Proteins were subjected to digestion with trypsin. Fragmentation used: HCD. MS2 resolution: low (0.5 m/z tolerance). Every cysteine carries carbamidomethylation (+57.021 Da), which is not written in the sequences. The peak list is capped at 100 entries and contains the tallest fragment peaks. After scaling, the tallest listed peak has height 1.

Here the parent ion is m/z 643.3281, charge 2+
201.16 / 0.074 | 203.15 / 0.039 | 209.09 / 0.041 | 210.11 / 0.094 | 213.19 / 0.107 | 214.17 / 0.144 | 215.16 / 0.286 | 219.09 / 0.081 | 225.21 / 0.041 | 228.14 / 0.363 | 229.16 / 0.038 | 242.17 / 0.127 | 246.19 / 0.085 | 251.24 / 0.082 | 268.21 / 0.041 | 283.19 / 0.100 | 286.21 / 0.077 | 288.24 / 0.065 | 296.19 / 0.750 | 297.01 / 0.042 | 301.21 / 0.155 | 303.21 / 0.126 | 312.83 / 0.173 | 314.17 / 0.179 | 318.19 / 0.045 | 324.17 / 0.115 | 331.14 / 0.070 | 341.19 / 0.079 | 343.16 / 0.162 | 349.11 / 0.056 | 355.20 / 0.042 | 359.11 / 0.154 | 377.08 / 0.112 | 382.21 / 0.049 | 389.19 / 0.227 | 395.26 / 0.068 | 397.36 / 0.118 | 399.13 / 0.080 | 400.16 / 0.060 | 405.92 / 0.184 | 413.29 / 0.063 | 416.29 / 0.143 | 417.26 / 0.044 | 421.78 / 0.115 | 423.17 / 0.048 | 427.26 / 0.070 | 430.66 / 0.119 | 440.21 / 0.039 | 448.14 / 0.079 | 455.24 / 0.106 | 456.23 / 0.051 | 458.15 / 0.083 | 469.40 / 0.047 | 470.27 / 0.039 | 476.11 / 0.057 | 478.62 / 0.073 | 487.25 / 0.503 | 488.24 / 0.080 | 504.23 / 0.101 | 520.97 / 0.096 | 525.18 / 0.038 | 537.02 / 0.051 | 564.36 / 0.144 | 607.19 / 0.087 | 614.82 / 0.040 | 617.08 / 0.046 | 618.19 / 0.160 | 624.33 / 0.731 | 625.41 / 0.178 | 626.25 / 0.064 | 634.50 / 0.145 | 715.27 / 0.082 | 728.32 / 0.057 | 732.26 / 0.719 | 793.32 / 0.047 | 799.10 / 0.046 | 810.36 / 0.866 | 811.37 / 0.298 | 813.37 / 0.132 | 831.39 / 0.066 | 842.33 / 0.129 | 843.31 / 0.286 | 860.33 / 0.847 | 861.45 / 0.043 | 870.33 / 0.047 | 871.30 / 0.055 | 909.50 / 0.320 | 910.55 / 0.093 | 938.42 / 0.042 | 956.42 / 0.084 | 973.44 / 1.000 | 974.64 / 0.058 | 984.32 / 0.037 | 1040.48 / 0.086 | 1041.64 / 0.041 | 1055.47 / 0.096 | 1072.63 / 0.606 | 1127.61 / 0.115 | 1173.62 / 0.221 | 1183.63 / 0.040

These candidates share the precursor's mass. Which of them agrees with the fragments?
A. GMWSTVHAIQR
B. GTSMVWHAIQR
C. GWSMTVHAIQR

B: GTSMVWHAIQR. Ion types: b and y; matched: 10 for A, 20 for B and 11 for C.

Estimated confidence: 0.99
Assignments: 228.14: b3-H2O | 246.19: b3 | 286.21: y2-NH3 | 303.21: y2 | 312.83: y5(2+) | 349.11: a4 | 359.11: b4-H2O | 377.08: b4 | 399.13: y3-NH3 | 405.92: y6(2+) | 416.29: y3 | 417.26: y3 iso1 | 448.14: a5 | 455.24: y7(2+) | 458.15: b5-H2O | 476.11: b5 | 487.25: y4 | 488.24: y4 iso1 | 520.97: y8(2+) | 564.36: y9(2+) | 614.82: y10(2+) | 624.33: y5 | 625.41: y5 iso1 | 634.50: precursor-H2O(2+) | 793.32: y6-NH3 | 810.36: y6 | 811.37: y6 iso1 | 870.33: b8 | 909.50: y7 | 910.55: y7 iso1 | 1040.48: y8 | 1041.64: y8 iso1 | 1127.61: y9